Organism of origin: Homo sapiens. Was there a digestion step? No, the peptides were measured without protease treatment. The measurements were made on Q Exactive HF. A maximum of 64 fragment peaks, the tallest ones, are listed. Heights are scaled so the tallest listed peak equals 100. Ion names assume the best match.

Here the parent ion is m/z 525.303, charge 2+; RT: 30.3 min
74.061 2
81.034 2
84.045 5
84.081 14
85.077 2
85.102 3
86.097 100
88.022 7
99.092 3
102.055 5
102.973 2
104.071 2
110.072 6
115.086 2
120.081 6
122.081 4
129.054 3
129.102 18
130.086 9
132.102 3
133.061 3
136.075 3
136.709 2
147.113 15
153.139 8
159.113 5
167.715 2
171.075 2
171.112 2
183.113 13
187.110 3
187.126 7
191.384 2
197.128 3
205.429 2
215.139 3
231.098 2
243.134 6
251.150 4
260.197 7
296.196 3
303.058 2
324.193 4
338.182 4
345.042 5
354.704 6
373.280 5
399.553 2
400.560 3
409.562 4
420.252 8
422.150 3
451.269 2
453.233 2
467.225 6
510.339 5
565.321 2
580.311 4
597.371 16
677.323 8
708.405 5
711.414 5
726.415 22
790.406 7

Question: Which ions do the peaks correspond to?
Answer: a1 at 84.05 | K-NH3 immonium at 84.08 | L/I immonium at 86.10 | E immonium at 102.06 | H immonium at 110.07 | y1-H2O at 129.10 | y1-NH3 at 130.09 | y1 at 147.11 | a2 at 183.11 | int. IE-CO at 215.14 | int. IE at 243.13 | int. HL at 251.15 | y2 at 260.20 | a3 at 296.20 | b3 at 324.19 | int. SHL at 338.18 | y6-H2O²⁺ at 354.70 | y3 at 373.28 | y7²⁺ at 420.25 | b4 at 453.23 | int. IESH at 467.23 | y4 at 510.34 | y5 at 597.37 | b6 at 677.32 | y6-H2O at 708.41 | y6 at 726.42 | b7 at 790.41

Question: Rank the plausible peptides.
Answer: (pyro)-QVIESHLLK
Estimated probability: 99%
Lower-ranked matches: none

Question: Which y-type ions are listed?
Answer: y1, y2, y3, y4, y5, y6 and y7.

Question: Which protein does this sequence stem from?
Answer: Ankyrin repeat family A protein 2 (ANKRA2, Q9H9E1), residues 298 to 306.

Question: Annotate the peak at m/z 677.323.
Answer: It is b6 at m/z 677.323: the first 6 residues (QVIESH), charge 1+.

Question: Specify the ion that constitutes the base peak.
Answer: The m/z 86.097 peak is L/I immonium, meaning the immonium ion of leucine or isoleucine.